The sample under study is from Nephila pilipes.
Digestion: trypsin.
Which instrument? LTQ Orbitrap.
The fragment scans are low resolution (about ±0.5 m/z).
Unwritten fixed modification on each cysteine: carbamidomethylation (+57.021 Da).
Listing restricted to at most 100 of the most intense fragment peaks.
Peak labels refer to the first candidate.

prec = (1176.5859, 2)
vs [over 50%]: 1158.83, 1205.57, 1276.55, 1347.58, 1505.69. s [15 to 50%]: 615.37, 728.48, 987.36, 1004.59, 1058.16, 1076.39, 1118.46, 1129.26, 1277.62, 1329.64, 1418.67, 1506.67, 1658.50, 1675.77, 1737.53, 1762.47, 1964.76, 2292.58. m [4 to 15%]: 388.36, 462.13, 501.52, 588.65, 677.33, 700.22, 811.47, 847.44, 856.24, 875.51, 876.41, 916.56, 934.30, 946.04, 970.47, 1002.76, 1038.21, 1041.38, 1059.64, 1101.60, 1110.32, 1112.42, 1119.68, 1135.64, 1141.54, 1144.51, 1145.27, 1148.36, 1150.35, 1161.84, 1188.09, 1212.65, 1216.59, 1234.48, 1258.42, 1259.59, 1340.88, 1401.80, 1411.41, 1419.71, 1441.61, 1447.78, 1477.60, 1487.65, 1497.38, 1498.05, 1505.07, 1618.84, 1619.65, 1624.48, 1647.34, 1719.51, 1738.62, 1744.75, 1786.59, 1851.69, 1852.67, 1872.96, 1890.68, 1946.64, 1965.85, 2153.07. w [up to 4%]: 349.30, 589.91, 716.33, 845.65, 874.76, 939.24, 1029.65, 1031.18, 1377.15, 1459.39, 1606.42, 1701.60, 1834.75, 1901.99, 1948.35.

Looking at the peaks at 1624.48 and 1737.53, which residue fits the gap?
The peaks are 113.05 apart, matching leucine or isoleucine (L/I) with residue mass 113.08.

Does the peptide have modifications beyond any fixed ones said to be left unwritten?
Yes. To report: oxidation on M16.

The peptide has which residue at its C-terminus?
R, that is, arginine.

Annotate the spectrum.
{"388.36": "y3", "615.37": "y5", "728.48": "y6", "875.51": "y7", "1004.59": "y8", "1118.46": "y9", "1205.57": "y10", "1276.55": "y11", "1347.58": "y12", "1418.67": "y13", "1505.69": "y14", "1618.84": "y15", "1675.77": "y16", "1762.47": "y17", "1890.68": "y18", "946.04": "y18(2+)", "1002.76": "y19(2+)", "1038.21": "y20(2+)", "349.30": "b3", "462.13": "b4", "677.33": "b6", "847.44": "b8", "934.30": "b9", "1076.39": "b11", "1234.48": "b13", "1477.60": "b15", "1624.48": "b16", "1737.53": "b17", "1851.69": "b18", "1964.76": "b19", "1101.60": "y9-NH3", "1258.42": "y11-H2O", "1259.59": "y11-NH3", "1329.64": "y12-H2O", "1487.65": "y14-H2O", "1744.75": "y17-H2O", "1872.96": "y18-H2O", "716.33": "b7-H2O", "916.56": "b9-H2O", "1216.59": "b13-H2O", "1834.75": "b18-NH3", "987.36": "b10-H2O or y8-NH3", "876.41": "y7 13C", "1277.62": "y11 13C", "1419.71": "y13 13C", "1506.67": "y14 13C", "1619.65": "y15 13C", "1738.62": "b17 13C", "1852.67": "b18 13C", "1965.85": "b19 13C"}

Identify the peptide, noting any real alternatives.
1) NYALQSGLSAAASNEM(ox)LNLVNR (almost certain, 99%)